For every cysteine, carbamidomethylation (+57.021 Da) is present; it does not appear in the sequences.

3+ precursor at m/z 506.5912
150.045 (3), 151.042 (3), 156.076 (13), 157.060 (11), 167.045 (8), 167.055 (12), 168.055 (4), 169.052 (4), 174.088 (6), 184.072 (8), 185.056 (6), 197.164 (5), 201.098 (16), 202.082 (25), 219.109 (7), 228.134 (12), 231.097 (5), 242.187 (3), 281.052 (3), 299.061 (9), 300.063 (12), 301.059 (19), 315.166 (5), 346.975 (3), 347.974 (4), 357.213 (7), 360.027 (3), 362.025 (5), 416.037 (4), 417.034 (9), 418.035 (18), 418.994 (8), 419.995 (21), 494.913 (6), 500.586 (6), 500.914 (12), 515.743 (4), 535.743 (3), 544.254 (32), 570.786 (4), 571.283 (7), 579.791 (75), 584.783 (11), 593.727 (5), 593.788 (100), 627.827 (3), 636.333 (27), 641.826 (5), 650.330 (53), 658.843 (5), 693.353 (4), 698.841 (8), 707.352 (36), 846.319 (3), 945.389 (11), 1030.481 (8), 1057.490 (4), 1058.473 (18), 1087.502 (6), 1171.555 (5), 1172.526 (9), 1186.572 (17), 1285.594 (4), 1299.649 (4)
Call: GMKLYGSSGISSMAK at M+1, very low
Observed mass: 1516.752 Da (M+1 peak)
Identified fragments: 650.330 = b(6); 544.254 = y(11)++; 636.333 = y(6); 584.783 = b(12)++; 1087.502 = y(11); 693.353 = y(7); 535.743 = y(11)-NH3++

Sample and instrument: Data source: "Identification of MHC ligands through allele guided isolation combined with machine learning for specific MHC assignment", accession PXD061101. The sample originates from Homo sapiens. Proteins were subjected to digestion with trypsin. Spectra were acquired by HCD fragmentation; the instrument was Q Exactive.